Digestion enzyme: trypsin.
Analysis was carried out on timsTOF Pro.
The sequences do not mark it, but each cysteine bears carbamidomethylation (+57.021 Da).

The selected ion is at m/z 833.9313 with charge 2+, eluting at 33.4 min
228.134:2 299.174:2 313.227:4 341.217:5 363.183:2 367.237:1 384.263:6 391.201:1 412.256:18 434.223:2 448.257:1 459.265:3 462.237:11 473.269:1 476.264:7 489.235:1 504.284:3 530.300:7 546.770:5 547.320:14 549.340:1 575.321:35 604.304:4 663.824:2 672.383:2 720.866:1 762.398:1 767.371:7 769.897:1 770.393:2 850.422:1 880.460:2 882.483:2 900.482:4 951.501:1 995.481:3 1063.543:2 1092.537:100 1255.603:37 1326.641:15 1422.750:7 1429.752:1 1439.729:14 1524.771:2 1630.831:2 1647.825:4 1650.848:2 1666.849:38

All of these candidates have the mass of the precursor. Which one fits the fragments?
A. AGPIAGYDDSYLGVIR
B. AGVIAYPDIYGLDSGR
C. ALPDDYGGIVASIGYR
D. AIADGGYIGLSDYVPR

Answer: B

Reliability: very high
What each peak is: 604.304 (y6), 767.371 (y7), 880.460 (y8), 995.481 (y9), 1092.537 (y10), 546.770 (y10++), 1255.603 (y11), 1326.641 (y12), 663.824 (y12++), 1439.729 (y13), 769.897 (y14++), 228.134 (b3), 341.217 (b4), 412.256 (b5), 575.321 (b6), 672.383 (b7), 900.482 (b9), 1063.543 (b10), 489.235 (y9-H2O++), 882.483 (b9-H2O), 313.227 (a4), 384.263 (a5), 1666.849 (precursor)